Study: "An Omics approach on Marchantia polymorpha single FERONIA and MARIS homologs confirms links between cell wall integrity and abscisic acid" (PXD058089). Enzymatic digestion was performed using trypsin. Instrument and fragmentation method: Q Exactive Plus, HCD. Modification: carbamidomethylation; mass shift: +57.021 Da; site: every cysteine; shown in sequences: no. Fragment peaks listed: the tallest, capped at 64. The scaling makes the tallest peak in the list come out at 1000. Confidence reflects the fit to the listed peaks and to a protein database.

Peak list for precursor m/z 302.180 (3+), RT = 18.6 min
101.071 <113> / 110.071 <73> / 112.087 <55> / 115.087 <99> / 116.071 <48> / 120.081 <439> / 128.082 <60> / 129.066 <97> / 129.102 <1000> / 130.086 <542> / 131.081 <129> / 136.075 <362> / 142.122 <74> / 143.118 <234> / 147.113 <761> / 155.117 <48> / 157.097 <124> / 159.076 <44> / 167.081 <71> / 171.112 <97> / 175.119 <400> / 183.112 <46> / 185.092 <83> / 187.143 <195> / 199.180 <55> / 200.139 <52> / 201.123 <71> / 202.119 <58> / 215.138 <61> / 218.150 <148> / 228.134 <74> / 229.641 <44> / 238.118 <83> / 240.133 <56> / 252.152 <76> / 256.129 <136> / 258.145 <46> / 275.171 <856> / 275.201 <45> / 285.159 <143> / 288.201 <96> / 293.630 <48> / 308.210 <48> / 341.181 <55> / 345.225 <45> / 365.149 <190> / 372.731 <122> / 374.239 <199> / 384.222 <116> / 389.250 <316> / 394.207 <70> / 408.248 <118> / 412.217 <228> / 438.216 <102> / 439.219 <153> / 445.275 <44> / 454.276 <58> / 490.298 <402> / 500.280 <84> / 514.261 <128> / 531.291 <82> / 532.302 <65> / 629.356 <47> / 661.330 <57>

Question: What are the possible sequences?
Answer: FKPSAVGAK
Assignment confidence: 99%

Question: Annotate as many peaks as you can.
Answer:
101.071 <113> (none) / 110.071 <73> (none) / 112.087 <55> (none) / 115.087 <99> (none) / 116.071 <48> (none) / 120.081 <439> (imm(F)) / 128.082 <60> (none) / 129.066 <97> (none) / 129.102 <1000> (y1-H2O) / 130.086 <542> (y1-NH3) / 131.081 <129> (none) / 136.075 <362> (none) / 142.122 <74> (none) / 143.118 <234> (none) / 147.113 <761> (y1) / 155.117 <48> (none) / 157.097 <124> (none) / 159.076 <44> (none) / 167.081 <71> (none) / 171.112 <97> (none) / 175.119 <400> (none) / 183.112 <46> (none) / 185.092 <83> (none) / 187.143 <195> (none) / 199.180 <55> (none) / 200.139 <52> (y2-H2O) / 201.123 <71> (y2-NH3) / 202.119 <58> (none) / 215.138 <61> (none) / 218.150 <148> (y2) / 228.134 <74> (internal-AVG) / 229.641 <44> (none) / 238.118 <83> (internal-PSA-H2O) / 240.133 <56> (none) / 252.152 <76> (none) / 256.129 <136> (internal-PSA) / 258.145 <46> (y3-NH3) / 275.171 <856> (y3) / 275.201 <45> (none) / 285.159 <143> (none) / 288.201 <96> (none) / 293.630 <48> (none) / 308.210 <48> (none) / 341.181 <55> (none) / 345.225 <45> (a3) / 365.149 <190> (none) / 372.731 <122> (none) / 374.239 <199> (y4) / 384.222 <116> (internal-KPSA) / 389.250 <316> (none) / 394.207 <70> (none) / 408.248 <118> (none) / 412.217 <228> (internal-PSAVG) / 438.216 <102> (none) / 439.219 <153> (none) / 445.275 <44> (y5) / 454.276 <58> (none) / 490.298 <402> (none) / 500.280 <84> (none) / 514.261 <128> (b5-NH3) / 531.291 <82> (b5) / 532.302 <65> (y6) / 629.356 <47> (y7) / 661.330 <57> (none)